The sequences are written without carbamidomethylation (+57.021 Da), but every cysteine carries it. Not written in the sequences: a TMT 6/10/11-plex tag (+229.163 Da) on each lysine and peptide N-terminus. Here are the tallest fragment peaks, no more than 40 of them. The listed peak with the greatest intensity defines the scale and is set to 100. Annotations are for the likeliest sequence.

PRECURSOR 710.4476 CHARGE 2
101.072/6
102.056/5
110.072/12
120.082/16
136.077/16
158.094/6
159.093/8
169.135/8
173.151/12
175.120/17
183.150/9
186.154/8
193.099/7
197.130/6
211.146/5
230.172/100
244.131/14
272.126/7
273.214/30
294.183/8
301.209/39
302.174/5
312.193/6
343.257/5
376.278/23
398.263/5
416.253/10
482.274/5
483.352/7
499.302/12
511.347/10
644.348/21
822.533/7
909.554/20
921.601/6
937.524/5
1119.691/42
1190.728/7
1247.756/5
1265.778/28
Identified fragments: y(1) +R 175.120, y(5) 499.302, y(9) 909.554, y(11) +PL 1119.691, b(1) +A 301.209, b(2) +P 398.263, b(3) +L 511.347, b(6) +PTL 822.533, b(7) +V 921.601, y(1)-NH3 158.094, y(5)-NH3 482.274, a(1) 273.214, a(3) 483.352, internal-LPT-H2O 294.183, internal-LPT 312.193, whole tag 230.172
Top hit: APLPTLVPVAGR
Confidence: 99%
Mods: only the fixed ones
Formula: C63[13C]4H115N16[15N]O16
Matched intensity: 56%
Order taken from the database: P4-L6, P8-G11

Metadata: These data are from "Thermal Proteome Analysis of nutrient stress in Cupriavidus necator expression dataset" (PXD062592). organism=Cupriavidus necator H16. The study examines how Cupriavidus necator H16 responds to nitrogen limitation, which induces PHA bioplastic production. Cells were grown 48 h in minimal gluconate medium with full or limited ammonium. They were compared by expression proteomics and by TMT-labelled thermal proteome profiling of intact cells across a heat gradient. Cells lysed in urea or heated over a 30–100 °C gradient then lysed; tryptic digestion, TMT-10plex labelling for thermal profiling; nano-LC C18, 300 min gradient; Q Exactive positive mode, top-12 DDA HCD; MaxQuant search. Recorded for this sample: strain: H16; material: cells. The digest was prepared with trypsin. The experiment used Q Exactive as its mass spectrometer. Fragment m/z values are singly charged equivalents where a charge could be assigned, and as recorded otherwise.